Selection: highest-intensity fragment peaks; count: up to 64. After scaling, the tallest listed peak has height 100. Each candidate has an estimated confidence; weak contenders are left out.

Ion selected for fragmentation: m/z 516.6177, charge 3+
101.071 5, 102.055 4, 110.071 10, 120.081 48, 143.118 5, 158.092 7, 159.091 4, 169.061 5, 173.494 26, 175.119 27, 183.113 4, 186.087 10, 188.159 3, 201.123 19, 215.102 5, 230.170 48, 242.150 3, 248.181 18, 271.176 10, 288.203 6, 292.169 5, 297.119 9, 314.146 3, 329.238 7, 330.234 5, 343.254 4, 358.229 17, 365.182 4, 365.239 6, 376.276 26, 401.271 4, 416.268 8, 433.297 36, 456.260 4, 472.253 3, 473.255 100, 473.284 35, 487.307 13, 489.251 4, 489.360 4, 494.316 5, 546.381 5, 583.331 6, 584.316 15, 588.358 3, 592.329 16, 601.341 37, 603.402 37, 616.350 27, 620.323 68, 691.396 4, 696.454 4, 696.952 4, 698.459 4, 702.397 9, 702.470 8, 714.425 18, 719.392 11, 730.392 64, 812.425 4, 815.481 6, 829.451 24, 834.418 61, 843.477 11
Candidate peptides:
* (+229.16)-QDFVDLQGQLR	0.99
Elemental formula: C65[13C]4H111N18[15N]O21
Precursor mass error: +0.4 ppm
Intensity explained: 58%
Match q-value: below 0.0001
Order taken from the database: G8-Q9
Annotated peaks:
- 175.119: y1
- 288.203: y2
- 473.284: y4
- 601.341: y5
- 714.425: y6
- 829.451: y7
- 358.229: b1
- 473.255: b2
- 620.323: b3
- 719.392: b4
- 834.418: b5
- 158.092: y1-NH3
- 271.176: y2-NH3
- 456.260: y4-NH3
- 584.316: y5-NH3
- 812.425: y7-NH3
- 330.234: a1
- 592.329: a3
- 691.396: a4
- 186.087: internal-QG
- 215.102: internal-VD
- 242.150: internal-LQ
- 314.146: internal-QGQ
- 101.071: imm. Q
- 120.081: imm. F
- 230.170: whole tag

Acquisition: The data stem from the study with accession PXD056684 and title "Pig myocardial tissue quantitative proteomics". The biological material was derived from Sus scrofa domesticus. Sample conditions: strain: Large White; material: myocardial tissue. Protease for the digest: trypsin. Which instrument and fragmentation? Orbitrap Fusion and HCD.